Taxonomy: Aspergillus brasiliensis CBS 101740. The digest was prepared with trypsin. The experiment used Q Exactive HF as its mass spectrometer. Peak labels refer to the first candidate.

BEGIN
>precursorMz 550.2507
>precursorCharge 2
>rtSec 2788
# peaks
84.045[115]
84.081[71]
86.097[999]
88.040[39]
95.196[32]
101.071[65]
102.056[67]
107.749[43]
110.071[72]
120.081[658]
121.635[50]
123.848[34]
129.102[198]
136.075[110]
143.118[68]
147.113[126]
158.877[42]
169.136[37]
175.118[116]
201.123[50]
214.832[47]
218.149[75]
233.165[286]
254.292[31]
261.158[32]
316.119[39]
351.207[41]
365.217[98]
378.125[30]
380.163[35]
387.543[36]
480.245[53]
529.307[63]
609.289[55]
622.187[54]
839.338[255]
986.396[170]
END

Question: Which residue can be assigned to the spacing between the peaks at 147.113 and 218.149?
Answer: It works out to 71.036, which fits alanine (A) (residue mass 71.037).

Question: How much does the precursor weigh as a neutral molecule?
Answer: That works out to 1098.487 Da: (m/z − 1.00728) × 2.

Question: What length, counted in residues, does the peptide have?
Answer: Length: 9 residues.

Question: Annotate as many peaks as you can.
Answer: 147.113 [y_1 +K], 218.149 [y_2 +A], 365.217 [y_3 +F], 480.245 [y_4 +D], 609.289 [y_5 +E], 839.338 [y_7 +DD], 986.396 [y_8 +F], 261.158 [b_2 +IF], 129.102 [y_1-H2O], 201.123 [y_2-NH3], 233.165 [a_2], 378.125 [internal FDD], 84.045 [imm. E-H2O], 84.081 [imm. K-NH3], 86.097 [imm. L/I], 88.040 [imm. D], 102.056 [imm. E], 120.081 [imm. F]

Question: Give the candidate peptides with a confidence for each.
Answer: IFDDEDFAK
Estimated confidence: confident, 99%

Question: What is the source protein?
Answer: Saccharopine dehydrogenase [NAD(+), L-lysine-forming] (ASPBRDRAFT_51745, A0A1L9UWK4), residues 45 to 53.

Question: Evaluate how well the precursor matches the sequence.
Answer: Theoretical m/z = 550.2508, thus error = -0.1 ppm.

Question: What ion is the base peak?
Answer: Ion: imm. L/I. m/z: 86.097. Corresponds to the immonium ion of leucine or isoleucine.

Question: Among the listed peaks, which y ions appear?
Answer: y1, y2, y3, y4, y5, y7 and y8.